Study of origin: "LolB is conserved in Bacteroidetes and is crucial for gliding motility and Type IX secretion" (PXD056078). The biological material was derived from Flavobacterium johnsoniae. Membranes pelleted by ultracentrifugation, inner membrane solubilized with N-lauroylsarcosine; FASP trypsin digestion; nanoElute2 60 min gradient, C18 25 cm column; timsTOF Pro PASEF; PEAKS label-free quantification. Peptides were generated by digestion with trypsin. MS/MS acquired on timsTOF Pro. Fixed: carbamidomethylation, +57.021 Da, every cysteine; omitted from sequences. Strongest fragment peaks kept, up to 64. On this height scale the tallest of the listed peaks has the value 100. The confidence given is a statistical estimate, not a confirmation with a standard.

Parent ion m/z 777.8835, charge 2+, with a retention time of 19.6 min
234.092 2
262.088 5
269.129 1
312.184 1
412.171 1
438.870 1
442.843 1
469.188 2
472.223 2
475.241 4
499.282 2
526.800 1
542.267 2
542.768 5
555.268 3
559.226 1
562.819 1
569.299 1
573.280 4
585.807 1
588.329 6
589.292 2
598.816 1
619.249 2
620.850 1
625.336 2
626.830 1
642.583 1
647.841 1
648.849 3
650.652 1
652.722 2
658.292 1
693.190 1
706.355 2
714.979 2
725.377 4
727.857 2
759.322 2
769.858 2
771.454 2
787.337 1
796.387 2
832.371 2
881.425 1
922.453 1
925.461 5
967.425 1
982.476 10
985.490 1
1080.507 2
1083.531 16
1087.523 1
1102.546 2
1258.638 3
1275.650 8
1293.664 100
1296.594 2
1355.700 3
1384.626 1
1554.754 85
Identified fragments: y2 at 312.18, y3 at 475.24, y4 at 588.33, y5 at 725.38, y7 at 925.46, y8 at 982.48, y9 at 1083.53, y9²⁺ at 542.27, y10²⁺ at 598.82, y11 at 1293.66, b2 at 262.09, b4 at 472.22, b5 at 573.28, b7 at 759.32, b9 at 967.43, b10 at 1080.51, y11-H2O at 1275.65, b5-H2O at 555.27, a2 at 234.09, prec at 1554.75
Best match: TCPITGEAHLYHR
P(correct): 0.99
Matched intensity: 79%
Bonds covered: 10 of 12
Species: Flavobacterium johnsoniae
Precursor neutral mass: 1553.752 Da
Cleavage: one end was not made by the enzyme
Residues the ladder does not order: T1-C2, H12-R13